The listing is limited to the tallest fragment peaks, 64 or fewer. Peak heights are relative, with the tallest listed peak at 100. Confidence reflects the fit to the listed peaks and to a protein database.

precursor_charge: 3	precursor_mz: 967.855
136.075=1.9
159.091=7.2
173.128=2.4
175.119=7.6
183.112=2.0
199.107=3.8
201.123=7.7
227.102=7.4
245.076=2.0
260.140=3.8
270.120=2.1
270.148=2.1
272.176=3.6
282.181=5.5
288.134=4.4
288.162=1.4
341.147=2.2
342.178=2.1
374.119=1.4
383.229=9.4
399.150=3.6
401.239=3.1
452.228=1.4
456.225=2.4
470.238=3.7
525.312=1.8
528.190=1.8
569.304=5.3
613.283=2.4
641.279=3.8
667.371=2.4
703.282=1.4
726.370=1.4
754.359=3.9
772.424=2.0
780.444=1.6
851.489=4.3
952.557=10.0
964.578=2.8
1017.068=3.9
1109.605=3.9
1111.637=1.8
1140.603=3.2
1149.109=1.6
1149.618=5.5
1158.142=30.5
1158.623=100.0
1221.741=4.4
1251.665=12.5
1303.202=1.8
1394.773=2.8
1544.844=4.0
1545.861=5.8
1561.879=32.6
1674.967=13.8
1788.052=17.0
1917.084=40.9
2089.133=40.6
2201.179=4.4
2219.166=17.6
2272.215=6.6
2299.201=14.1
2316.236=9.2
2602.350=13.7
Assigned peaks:
  175.12 y1
  952.56 y10
  1221.74 y12
  1561.88 y15
  1674.97 y16
  1788.05 y17
  1917.08 y18
  2089.13 y20
  1109.61 y21^2+
  2602.35 y24
  201.12 b2
  401.24 b4
  1544.84 y15-17
  2201.18 y21-17
  1149.11 y22-18^2+
  1149.62 y22-17^2+
  183.11 b2-18
  282.18 b3-18
  383.23 b4-18
  569.30 b5-18
  173.13 a2
  199.11 int. TP
  227.10 int. PE
  245.08 int. DE
  260.14 int. TW-28
  288.13 int. TW
  341.15 int. PNE
  399.15 int. PEGD
  528.19 int. PEGDE
  641.28 int. PEGDEL
  159.09 W immonium
Candidate: LSVTWPEGDELLPNEIRPAGTPIGALR
Estimated probability: 99%
Modifications: none
Elemental formula: C130H209N35O40
Theoretical neutral mass: 2900.5396 Da
Explained intensity: 52%
Backbone bonds with an ion: 12 of 26
Measured neutral mass: 2900.543 Da

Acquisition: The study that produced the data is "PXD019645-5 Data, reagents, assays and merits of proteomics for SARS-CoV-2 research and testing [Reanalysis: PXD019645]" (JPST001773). The protease used was trypsin. MS/MS acquired on Orbitrap Fusion Lumos.